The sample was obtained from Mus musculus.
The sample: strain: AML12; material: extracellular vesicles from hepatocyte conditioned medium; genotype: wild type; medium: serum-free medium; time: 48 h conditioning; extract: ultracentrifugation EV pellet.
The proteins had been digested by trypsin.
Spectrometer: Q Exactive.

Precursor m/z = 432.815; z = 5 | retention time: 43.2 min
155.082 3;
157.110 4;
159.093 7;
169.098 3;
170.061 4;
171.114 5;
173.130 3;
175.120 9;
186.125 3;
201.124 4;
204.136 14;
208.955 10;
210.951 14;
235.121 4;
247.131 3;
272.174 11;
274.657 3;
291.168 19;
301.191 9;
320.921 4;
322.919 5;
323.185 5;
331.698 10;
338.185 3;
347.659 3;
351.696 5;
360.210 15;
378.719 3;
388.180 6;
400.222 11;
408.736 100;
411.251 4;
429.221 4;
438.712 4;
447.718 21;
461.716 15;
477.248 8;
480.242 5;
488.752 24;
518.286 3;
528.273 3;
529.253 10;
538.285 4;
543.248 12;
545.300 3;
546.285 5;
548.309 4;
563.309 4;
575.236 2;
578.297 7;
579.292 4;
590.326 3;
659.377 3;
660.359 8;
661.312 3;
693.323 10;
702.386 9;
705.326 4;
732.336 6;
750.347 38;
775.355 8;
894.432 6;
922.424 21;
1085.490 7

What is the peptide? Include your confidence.
VTHAHN(+0.98)GGFYVC(+57.02)PGPHRPR
Assignment confidence: 98%

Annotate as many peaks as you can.
| m/z | ion |
|---|---|
| 155.082 | internal-PG |
| 157.110 | y1-18 |
| 173.130 | a2 |
| 175.120 | y1 |
| 201.124 | b2 |
| 235.121 | internal-PH |
| 272.174 | y2 |
| 274.657 | y4-17^2 |
| 323.185 | y5-17^2 |
| 331.698 | y5^2 |
| 338.185 | b3 |
| 351.696 | y6-17^2 |
| 360.210 | y6^2 |
| 388.180 | b8^2 |
| 400.222 | y7-17^2 |
| 408.736 | y7^2 |
| 411.251 | y3-17 |
| 461.716 | b9^2 |
| 480.242 | y8-17^2 |
| 488.752 | y8^2 |
| 518.286 | a5 |
| 528.273 | b5-18 |
| 538.285 | y9^2 |
| 543.248 | b10^2 |
| 545.300 | internal-PGPHR |
| 546.285 | b5 |
| 548.309 | y4-17 |
| 661.312 | b6 |
| 702.386 | y6-17 |
| 775.355 | b8 |
| 894.432 | a9 |
| 922.424 | b9 |
| 1085.490 | b10 |